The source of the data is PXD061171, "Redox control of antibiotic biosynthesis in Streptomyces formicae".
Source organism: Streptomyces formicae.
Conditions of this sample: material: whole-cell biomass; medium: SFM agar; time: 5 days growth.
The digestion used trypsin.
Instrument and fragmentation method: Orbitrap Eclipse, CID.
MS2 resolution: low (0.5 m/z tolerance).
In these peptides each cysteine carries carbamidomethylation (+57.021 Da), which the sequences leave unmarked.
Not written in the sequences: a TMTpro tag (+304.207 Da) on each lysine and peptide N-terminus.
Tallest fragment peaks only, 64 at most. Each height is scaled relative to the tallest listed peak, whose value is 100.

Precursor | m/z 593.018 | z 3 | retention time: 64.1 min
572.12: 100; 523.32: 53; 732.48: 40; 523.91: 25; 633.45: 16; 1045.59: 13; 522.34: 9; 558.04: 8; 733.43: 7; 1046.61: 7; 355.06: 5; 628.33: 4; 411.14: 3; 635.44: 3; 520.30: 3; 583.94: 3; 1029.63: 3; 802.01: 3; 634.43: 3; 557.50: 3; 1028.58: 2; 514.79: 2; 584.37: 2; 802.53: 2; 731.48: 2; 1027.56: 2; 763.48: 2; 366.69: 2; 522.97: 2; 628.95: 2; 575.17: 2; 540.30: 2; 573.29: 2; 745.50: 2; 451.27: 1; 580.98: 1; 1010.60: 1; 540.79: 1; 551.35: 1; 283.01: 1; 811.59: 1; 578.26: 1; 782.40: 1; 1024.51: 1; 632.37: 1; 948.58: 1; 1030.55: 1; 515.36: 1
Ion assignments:
mz,ion
522.34,y4
635.44,y5 +L
763.48,y6 +Q
948.58,y8 +GQ
1045.59,y9 +P
523.32,y9++
520.30,b3 +SGA
633.45,b4 +L
732.48,b5 +V
572.12,b9++
628.33,b10++ +L
802.01,b13++ +PHI
1028.58,y9-NH3
634.43,b4 isotope
733.43,b5 isotope
1046.61,y9 isotope
Peptide matches:
1. SGALVPGQQLPHIR: 99%
Modified residues: only the fixed ones | Bond coverage: 8 of 13 | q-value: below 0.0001 | Protein match: Transcriptional regulator, GntR family (KY5_3710c, A0A291QAY7) | Position in protein: 18-31 | Observed mass: 1776.032 Da | Residues whose order the peaks leave open: S1-A3, G7-Q8, P11-I13